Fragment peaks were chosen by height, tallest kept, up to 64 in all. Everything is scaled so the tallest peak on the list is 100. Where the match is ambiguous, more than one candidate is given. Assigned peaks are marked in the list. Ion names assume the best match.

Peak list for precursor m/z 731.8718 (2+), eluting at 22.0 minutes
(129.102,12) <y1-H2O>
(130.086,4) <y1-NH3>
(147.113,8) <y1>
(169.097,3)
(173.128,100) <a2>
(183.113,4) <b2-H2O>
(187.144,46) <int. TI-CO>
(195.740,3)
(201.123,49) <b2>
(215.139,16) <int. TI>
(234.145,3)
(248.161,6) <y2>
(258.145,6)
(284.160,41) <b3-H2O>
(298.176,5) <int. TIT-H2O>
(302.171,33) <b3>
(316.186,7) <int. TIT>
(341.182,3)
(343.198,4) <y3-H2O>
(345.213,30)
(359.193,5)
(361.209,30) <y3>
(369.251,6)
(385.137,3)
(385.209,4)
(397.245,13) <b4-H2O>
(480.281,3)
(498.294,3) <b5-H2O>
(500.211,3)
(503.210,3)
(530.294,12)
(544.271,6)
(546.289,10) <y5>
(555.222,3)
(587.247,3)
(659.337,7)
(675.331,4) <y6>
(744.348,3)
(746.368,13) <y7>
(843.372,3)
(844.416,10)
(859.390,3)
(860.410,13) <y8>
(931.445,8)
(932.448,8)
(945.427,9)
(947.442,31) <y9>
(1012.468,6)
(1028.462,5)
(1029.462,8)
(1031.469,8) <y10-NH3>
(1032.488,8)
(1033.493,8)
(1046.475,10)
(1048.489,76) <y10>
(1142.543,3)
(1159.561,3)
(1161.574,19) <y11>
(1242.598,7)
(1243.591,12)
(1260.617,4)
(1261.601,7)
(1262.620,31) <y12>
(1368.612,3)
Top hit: TVTITSNAEGQP[Oxidation]TK
Conf.: fair, 75%
Could also be: another sequence or form [speculative, 25%]
Measured neutral mass: 1461.729 Da

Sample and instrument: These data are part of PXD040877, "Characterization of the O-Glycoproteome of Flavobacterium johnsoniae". Organism of origin: Flavobacterium johnsoniae UW101. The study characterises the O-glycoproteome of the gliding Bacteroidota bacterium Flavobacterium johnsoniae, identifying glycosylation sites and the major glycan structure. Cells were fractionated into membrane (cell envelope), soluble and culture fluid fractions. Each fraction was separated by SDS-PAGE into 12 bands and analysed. The sample: strain: UW101; extract: SDS-PAGE gel bands, trypsin digest. The protein sample was treated with trypsin for digestion. Spectra from Orbitrap Fusion Lumos.